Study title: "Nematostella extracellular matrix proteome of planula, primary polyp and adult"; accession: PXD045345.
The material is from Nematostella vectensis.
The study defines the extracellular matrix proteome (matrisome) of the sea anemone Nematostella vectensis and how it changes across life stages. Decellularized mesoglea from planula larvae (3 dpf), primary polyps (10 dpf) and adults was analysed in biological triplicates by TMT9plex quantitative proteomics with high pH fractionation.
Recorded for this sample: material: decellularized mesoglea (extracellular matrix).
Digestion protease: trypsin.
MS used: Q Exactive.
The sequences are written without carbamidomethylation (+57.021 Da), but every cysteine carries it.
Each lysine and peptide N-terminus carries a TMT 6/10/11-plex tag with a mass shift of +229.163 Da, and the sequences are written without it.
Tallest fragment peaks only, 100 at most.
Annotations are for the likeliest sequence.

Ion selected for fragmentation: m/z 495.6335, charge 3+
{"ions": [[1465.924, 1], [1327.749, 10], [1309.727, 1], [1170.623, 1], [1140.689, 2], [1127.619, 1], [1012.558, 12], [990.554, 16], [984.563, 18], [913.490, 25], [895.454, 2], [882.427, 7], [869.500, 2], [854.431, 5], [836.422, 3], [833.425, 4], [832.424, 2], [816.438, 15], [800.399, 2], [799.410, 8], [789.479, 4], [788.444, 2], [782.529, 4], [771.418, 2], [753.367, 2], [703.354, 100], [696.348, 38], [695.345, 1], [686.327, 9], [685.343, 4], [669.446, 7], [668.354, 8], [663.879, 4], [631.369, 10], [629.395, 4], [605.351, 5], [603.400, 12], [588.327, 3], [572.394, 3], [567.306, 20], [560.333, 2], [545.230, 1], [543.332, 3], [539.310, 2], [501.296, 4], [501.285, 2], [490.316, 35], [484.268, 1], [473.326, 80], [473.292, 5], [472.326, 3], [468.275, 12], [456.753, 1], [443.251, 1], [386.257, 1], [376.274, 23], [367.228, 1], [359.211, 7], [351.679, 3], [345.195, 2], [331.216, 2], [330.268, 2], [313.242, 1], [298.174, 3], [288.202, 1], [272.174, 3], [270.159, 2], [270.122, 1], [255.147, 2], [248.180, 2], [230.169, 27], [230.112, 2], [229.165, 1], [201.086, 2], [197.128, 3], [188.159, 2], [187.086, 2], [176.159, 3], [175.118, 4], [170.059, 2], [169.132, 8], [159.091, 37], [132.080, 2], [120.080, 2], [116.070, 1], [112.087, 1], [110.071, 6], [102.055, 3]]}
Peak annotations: y1 +K = 376.27, y2 +P = 473.33, y3 +V = 572.39, y4 +P = 669.45, y5 +L = 782.53, y8 +RSD = 1140.69, b1 +D = 345.20, b2 +R = 501.30, b3 +S = 588.33, b4 +D = 703.35, b5 +L = 816.44, b6 +P = 913.49, b7 +V = 1012.56, b2-NH3 = 484.27, b4-H2O = 685.34, b4-NH3 = 686.33, b5-NH3 = 799.41, a3 = 560.33, a5 = 788.44, a7 = 984.56, internal PV-CO = 169.13, internal PV = 197.13, imm(R-NH3) = 112.09, whole tag = 230.17
Best match: DRSDLPVPK (0.99)
Theoretical neutral mass: 1483.8764 Da
Matched intensity: 52%
Backbone bonds with an ion: 8 of 8
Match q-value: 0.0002
Species: Nematostella vectensis
Observed mass: 1483.879 Da
Residues the ladder does not order: none